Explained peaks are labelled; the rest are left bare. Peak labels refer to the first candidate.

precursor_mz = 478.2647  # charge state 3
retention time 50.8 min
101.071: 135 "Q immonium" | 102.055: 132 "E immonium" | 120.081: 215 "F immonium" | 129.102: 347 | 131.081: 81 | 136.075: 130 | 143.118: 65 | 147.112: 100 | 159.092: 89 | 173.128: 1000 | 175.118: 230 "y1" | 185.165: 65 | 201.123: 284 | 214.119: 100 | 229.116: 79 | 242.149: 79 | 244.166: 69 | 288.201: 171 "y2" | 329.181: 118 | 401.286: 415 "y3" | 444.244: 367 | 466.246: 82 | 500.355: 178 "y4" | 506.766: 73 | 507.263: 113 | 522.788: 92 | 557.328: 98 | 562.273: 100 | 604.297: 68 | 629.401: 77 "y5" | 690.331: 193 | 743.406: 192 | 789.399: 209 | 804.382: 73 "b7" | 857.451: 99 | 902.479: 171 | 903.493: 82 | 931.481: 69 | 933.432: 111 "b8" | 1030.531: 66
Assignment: KFLQDGDEVIIR
Confidence: 90%
Elemental formula: C64H105N17O20; Monoisotopic mass: 1431.7722 Da; Precursor mass error: +0.1 ppm; Explained intensity: 27%; Bond coverage: 5 of 11; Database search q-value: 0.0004

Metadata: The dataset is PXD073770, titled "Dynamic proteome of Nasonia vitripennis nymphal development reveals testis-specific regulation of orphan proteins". Organism: Nasonia vitripennis. Enzyme used for proteolysis: trypsin. The instrument was Q Exactive HF.